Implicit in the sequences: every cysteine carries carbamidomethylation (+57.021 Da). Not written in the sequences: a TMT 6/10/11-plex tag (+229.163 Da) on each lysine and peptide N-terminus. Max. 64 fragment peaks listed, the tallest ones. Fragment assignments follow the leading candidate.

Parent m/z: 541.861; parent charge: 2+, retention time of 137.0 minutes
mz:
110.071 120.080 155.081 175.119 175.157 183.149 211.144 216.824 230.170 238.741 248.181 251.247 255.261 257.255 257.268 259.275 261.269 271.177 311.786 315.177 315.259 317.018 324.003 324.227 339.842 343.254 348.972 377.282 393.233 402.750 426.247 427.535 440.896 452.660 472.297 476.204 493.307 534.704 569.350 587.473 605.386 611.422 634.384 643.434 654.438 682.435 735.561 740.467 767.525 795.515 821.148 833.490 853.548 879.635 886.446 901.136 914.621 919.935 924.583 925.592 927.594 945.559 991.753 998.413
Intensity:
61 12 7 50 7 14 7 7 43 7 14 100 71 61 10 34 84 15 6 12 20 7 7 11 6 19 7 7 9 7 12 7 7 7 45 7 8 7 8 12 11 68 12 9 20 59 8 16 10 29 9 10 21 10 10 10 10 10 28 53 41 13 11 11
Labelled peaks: 175.119 (y1 +R), 611.422 (y5), 740.467 (y6 +E), 343.254 (b1 +L), 472.297 (b2 +E), 569.350 (b3 +P), 682.435 (b4 +L), 795.515 (b5 +L), 271.177 (y2-NH3), 315.259 (a1), 654.438 (a4), 767.525 (a5), 324.227 (internal PLL), 230.170 (cleaved tag)
Best candidate: LEPLLIR
Chance of being right: 0.98
Modified residues: only the fixed ones
Molecular formula: C48[13C]4H92N11[15N]O12
Explained intensity: 31%
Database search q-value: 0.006
Protein match: Carnitine O-palmitoyltransferase 1, liver isoform (MGAL_10B024330, A0A8B6C958)
Taxon: Mytilus galloprovincialis

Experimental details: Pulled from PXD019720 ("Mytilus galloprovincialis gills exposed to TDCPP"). The origin of the sample is Mytilus galloprovincialis. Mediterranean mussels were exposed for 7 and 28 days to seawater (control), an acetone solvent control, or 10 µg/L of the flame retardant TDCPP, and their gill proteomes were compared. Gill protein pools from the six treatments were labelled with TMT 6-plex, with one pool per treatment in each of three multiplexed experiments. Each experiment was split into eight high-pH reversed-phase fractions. The sample: run type: fraction series; material: gills; mixed conditions: control, solvent control (acetone) and TDCPP 10 µg/L at 7 and 28 days; extract: high pH reversed-phase peptide fraction; fraction: fraction 6. The proteins were cleaved with trypsin. Acquisition instrument: LTQ Orbitrap Elite.